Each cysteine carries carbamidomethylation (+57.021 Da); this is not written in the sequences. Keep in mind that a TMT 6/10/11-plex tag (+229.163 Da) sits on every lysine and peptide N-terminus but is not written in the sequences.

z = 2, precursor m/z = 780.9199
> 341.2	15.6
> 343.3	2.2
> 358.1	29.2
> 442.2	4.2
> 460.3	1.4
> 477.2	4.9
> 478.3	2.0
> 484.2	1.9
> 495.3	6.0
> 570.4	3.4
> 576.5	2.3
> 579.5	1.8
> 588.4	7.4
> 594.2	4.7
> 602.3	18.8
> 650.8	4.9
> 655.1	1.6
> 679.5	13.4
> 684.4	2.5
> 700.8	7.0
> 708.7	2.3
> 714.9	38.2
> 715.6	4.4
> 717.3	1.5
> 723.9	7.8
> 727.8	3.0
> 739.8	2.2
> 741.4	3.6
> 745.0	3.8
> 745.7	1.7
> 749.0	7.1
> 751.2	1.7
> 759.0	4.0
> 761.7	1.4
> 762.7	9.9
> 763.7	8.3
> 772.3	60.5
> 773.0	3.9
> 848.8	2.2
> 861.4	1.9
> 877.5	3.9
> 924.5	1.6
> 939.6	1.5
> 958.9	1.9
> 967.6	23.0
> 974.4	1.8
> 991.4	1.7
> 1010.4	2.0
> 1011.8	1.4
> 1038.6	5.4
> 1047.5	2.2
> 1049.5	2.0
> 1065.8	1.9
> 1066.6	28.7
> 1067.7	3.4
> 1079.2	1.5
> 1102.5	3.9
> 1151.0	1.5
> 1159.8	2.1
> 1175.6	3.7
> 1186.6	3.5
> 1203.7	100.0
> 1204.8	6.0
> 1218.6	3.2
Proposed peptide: LVQNGPEVHPGAN
How sure: 0.99
Modifications: only the fixed ones
Share of listed intensity explained: 75%
Backbone bonds with an ion: 10 of 12
Protein: DNA-directed RNA polymerase III subunit RPC1 (POLR3A, O14802)
Location: 407-419
Species: Homo sapiens
Precursor neutral mass: 1559.825 Da
Fragment ions:
> 341.2	15.6 y(4)-NH3
> 343.3	2.2 b(1)
> 358.1	29.2 y(4)
> 442.2	4.2 b(2)
> 460.3	1.4 ?
> 477.2	4.9 y(5)-H2O
> 478.3	2.0 ?
> 484.2	1.9 ?
> 495.3	6.0 y(5)
> 570.4	3.4 b(3)
> 576.5	2.3 ?
> 579.5	1.8 ?
> 588.4	7.4 ?
> 594.2	4.7 ?
> 602.3	18.8 b(9)^2
> 650.8	4.9 ?
> 655.1	1.6 ?
> 679.5	13.4 b(11)^2
> 684.4	2.5 b(4)
> 700.8	7.0 ?
> 708.7	2.3 ?
> 714.9	38.2 b(12)^2
> 715.6	4.4 ?
> 717.3	1.5 ?
> 723.9	7.8 ?
> 727.8	3.0 ?
> 739.8	2.2 ?
> 741.4	3.6 b(5)
> 745.0	3.8 ?
> 745.7	1.7 ?
> 749.0	7.1 ?
> 751.2	1.7 ?
> 759.0	4.0 ?
> 761.7	1.4 ?
> 762.7	9.9 ?
> 763.7	8.3 ?
> 772.3	60.5 precursor-H2O^2
> 773.0	3.9 ?
> 848.8	2.2 ?
> 861.4	1.9 ?
> 877.5	3.9 y(9)
> 924.5	1.6 ?
> 939.6	1.5 ?
> 958.9	1.9 ?
> 967.6	23.0 b(7)
> 974.4	1.8 ?
> 991.4	1.7 ?
> 1010.4	2.0 ?
> 1011.8	1.4 ?
> 1038.6	5.4 a(8)
> 1047.5	2.2 ?
> 1049.5	2.0 ?
> 1065.8	1.9 ?
> 1066.6	28.7 b(8)
> 1067.7	3.4 b(8) 13C
> 1079.2	1.5 ?
> 1102.5	3.9 y(11)-NH3
> 1151.0	1.5 ?
> 1159.8	2.1 ?
> 1175.6	3.7 ?
> 1186.6	3.5 b(9)-NH3
> 1203.7	100.0 b(9)
> 1204.8	6.0 b(9) 13C
> 1218.6	3.2 y(12)

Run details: Sample organism: Homo sapiens. Conditions of this sample: fraction: 18. Digestion of the proteins employed trypsin. Run on Orbitrap Fusion Lumos, fragmented with CID. The fragment scans are low resolution (about ±0.5 m/z).